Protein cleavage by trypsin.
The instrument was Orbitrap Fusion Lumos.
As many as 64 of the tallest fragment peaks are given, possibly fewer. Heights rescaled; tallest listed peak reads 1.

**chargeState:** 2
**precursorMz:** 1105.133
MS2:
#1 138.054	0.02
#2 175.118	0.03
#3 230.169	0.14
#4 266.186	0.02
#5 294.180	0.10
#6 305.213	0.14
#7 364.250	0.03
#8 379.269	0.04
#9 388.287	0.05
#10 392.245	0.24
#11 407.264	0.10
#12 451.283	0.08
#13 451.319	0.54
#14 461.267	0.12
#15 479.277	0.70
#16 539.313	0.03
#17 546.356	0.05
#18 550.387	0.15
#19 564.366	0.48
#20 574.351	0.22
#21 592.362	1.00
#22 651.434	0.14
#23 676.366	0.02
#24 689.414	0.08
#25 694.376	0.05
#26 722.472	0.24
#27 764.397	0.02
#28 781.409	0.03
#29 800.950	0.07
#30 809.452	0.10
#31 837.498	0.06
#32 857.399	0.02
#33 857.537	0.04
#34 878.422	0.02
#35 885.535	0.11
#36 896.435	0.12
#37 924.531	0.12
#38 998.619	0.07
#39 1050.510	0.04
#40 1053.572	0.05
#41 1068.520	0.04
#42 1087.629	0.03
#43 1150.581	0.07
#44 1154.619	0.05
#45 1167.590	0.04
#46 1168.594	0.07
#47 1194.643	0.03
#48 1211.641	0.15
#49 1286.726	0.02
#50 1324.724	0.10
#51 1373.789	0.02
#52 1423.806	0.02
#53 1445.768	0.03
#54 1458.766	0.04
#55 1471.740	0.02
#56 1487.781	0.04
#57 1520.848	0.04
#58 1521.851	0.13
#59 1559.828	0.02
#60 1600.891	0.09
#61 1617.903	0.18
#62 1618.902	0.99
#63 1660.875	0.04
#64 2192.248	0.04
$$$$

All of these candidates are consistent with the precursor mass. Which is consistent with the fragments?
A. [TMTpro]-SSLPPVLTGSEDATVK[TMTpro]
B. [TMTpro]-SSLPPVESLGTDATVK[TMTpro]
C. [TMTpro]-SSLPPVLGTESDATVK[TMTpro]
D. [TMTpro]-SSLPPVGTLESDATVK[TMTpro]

Option C: [TMTpro]-SSLPPVLGTESDATVK[TMTpro].

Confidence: very high, 99%
Fragment ions: 592.362 = b3+, 479.277 = b2+, 451.319 = y1+, 564.366 = a3+, 722.472 = y4+, 392.245 = b1+, 574.351 = b3-H2O+, 1617.903 = y13+, 550.387 = y2+, 1211.641 = y9+, 651.434 = y3+, 305.213 = intact tag, 461.267 = b2-H2O+, 924.531 = y6+, 885.535 = b6+, 1324.724 = y10+, 294.180 = PPV internal, 407.264 = LPPV internal, 809.452 = y13++, 451.283 = a2+, 689.414 = b4+, 998.619 = b7+, 837.498 = y5+, 1053.572 = y7+, 1154.619 = y8+, 1520.848 = y12+, 857.537 = a6+, 1487.781 = b12+, 364.250 = a1+, 1423.806 = y11+